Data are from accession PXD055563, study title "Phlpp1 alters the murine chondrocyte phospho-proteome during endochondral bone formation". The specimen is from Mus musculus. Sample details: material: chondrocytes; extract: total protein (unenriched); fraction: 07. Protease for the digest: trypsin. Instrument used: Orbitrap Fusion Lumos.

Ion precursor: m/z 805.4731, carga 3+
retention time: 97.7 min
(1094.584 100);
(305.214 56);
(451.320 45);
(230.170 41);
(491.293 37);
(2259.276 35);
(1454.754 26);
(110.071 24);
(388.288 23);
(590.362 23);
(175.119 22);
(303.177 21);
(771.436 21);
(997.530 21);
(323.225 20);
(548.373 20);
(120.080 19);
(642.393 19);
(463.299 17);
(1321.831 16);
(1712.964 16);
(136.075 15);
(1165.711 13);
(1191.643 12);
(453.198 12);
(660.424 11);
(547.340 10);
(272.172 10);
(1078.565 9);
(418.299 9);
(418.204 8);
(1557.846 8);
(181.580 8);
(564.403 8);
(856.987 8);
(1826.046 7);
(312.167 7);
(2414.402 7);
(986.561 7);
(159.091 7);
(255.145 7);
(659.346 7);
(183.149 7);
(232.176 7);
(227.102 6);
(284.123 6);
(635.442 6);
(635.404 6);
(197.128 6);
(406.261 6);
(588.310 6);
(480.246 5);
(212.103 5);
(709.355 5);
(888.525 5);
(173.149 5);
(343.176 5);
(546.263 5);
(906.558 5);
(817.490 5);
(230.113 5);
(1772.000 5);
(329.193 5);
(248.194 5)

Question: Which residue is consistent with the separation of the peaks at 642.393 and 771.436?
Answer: The peaks are 129.043 apart, matching glutamate (E) with residue mass 129.043.

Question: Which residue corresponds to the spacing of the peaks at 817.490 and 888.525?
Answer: That is a gap of 71.035, so it matches alanine (A) (residue mass 71.037).

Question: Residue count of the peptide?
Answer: 17 residues long.

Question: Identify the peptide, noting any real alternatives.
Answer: [TMTpro]-WVLGGAK[TMTpro]PPEEISLGPR (very strong, 99%)

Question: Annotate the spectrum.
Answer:
ion	m/z
imm(W)	159.091
y1	175.119
y2-NH3	255.145
y2	272.172
whole tag	305.214
y3-NH3	312.167
y3	329.193
internal-PPEE	453.198
a1	463.299
b1	491.293
b2	590.362
y6	642.393
y7	771.436
b5	817.490
b6	888.525
y9	997.530
y10	1094.584
precursor	2414.402